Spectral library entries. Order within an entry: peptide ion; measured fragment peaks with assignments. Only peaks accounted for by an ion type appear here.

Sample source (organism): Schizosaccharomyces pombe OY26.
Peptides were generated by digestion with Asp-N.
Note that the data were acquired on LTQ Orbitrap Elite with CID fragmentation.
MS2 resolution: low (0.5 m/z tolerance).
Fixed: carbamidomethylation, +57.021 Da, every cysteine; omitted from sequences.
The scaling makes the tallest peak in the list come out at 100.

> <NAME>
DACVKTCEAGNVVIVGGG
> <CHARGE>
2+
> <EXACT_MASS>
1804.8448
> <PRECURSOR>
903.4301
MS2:
* pk 289.19 16 [y4]
* pk 347.10 9 [b3]
* pk 402.18 24 [y5]
* pk 446.29 17 [b4]
* pk 501.24 20 [y6]
* pk 574.49 9 [b5]
* pk 653.30 62 [b12++]
* pk 696.54 12 [y8-H2O]
* pk 702.82 67 [b13++]
* pk 759.46 100 [b14++]
* pk 771.33 11 [y9]
* pk 809.23 83 [b15++]
* pk 842.49 18 [y10]
* pk 843.58 12 [y10 13C]
* pk 964.33 30 [b8]
* pk 1035.29 41 [b9]
* pk 1092.54 12 [b10]
* pk 1206.48 24 [b11]
* pk 1232.63 21 [y13]
* pk 1288.47 17 [b12-NH3]
* pk 1305.63 58 [b12]
* pk 1306.76 17 [b12 13C]
* pk 1360.64 21 [y14]
* pk 1404.63 68 [b13]
* pk 1405.63 27 [b13 13C]
* pk 1517.78 64 [b14]
* pk 1518.74 28 [b14 13C]
Assignment confidence: 99%

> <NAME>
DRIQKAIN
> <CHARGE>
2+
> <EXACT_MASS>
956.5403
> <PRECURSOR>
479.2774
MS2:
* pk 246.12 11 [y2]
* pk 272.12 11 [b2]
* pk 356.78 42 [b6++]
* pk 385.21 14 [b3]
* pk 413.37 75 [b7++]
* pk 421.98 100 [y7++]
* pk 445.22 9 [y4]
* pk 513.31 60 [b4]
* pk 514.33 14 [b4 13C]
* pk 624.37 6 [b5-NH3]
* pk 641.42 42 [b5]
* pk 694.53 10 [b6-H2O]
* pk 712.43 33 [b6]
* pk 713.44 10 [b6 13C]
* pk 825.58 11 [b7]
Assignment confidence: 99%